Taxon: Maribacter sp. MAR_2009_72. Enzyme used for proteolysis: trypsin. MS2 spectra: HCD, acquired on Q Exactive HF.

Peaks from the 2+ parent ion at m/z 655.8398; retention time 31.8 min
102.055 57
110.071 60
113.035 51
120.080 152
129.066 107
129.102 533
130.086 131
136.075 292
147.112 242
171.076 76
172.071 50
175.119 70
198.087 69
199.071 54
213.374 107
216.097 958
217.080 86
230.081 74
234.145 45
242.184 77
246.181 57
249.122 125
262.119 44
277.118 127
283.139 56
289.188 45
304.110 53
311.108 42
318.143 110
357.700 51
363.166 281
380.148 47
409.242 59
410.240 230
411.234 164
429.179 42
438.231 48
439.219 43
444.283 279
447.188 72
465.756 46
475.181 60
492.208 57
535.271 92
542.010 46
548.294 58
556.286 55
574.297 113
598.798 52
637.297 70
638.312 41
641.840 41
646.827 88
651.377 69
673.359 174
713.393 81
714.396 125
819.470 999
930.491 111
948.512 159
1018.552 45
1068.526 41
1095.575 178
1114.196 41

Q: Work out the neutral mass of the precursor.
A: Subtract 1.00728 from the m/z and multiply the result by 2: 1309.665 Da.

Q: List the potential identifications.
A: TNFEPANKYVK
Estimated confidence: high, 99%

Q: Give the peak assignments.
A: 102.055 immonium E; 120.080 immonium F; 129.102 y(1)-H2O; 130.086 y(1)-NH3; 136.075 immonium Y; 147.112 y(1); 198.087 b(2)-H2O; 199.071 b(2)-NH3; 216.097 b(2); 246.181 y(2); 249.122 int. FE-CO; 262.119 int. NF; 277.118 int. FE; 283.139 int. PAN; 363.166 b(3); 409.242 y(3); 410.240 y(7)^2; 411.234 int. PANK; 465.756 y(8)-H2O^2; 475.181 b(4)-NH3; 492.208 b(4); 548.294 y(9)^2; 574.297 int. PANKY; 646.827 parent-H2O^2; 651.377 y(5); 819.470 y(7); 948.512 y(8); 1095.575 y(9)

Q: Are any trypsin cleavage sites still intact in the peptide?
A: 1 skipped, after K8.

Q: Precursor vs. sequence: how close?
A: Calculated m/z 655.8406 implies an error of -1.2 ppm.

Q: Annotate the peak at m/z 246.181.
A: Peak at m/z 246.181, assigned y(2): the last 2 residues (VK), charge 1+.